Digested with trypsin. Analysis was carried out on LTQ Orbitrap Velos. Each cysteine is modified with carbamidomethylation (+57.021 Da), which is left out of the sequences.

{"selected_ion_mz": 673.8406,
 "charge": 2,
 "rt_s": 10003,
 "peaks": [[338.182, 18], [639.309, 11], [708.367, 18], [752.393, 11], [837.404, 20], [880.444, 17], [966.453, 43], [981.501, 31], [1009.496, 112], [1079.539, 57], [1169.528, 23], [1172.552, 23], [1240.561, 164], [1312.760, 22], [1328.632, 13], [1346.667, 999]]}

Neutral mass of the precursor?
Mass (neutral) 1345.667 Da, computed as (m/z − 1.00728) × 2.

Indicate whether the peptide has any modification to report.
Yes, this peptide carries cyclisation to pyroglutamate on the N-terminus.

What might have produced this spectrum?
[Gln->pyro-Glu]-QRIEELQEYR 99%

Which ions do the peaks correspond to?
| m/z | ion |
|---|---|
| 338.18 | y2 |
| 708.37 | y5 |
| 837.40 | y6 |
| 966.45 | y7 |
| 1079.54 | y8 |
| 639.31 | b5 |
| 752.39 | b6 |
| 880.44 | b7 |
| 1009.50 | b8 |
| 1172.55 | b9 |
| 981.50 | a8 |
| 1346.67 | p |

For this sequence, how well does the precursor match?
The calculated m/z equals 673.8386; accordingly, the error equals +3.0 ppm.